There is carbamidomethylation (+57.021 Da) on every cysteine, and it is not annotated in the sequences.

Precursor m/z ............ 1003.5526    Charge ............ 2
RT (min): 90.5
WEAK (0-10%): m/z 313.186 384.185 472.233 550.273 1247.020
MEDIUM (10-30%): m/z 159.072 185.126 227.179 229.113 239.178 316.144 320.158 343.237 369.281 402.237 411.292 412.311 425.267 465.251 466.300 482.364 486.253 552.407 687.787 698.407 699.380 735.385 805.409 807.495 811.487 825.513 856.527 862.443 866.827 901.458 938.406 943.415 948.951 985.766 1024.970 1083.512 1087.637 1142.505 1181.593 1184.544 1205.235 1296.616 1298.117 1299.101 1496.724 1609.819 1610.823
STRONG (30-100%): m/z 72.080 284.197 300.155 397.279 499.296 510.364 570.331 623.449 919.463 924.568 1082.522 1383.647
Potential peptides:
  LAVLLISDVYGYEAPNLR (99%)
Chemical formula: C93H148N22O27 | Matched intensity: 60% | Bond coverage: 13 of 17 | Residues whose order the peaks leave open: L1-A2, P15-R18
Identified fragments:
y4 499.30
y8 919.46
b5 510.36
b6 623.45
b4 397.28
y9 1082.52
y5 570.33
V immonium 72.08
y12 1383.65
b3 284.20
b9 924.57
y11 1296.62
y14 13C 1610.82
y7 862.44
y13 1496.72
b10 1087.64
y6 699.38
b8 825.51
b2 185.13
b8-H2O 807.50
y14 1609.82
y14++ 805.41
y8-H2O 901.46
y10 1181.59
int(VYG) 320.16

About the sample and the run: Sample species: Morus alba. Conditions of this sample: material: suspension culture cells; extract: total protein, phenol extraction, tryptic digest. Peptides were produced with trypsin as the protease. Mass spectrometer: 6550 iFunnel Q-TOF LC/MS. Fragmentation method: CID.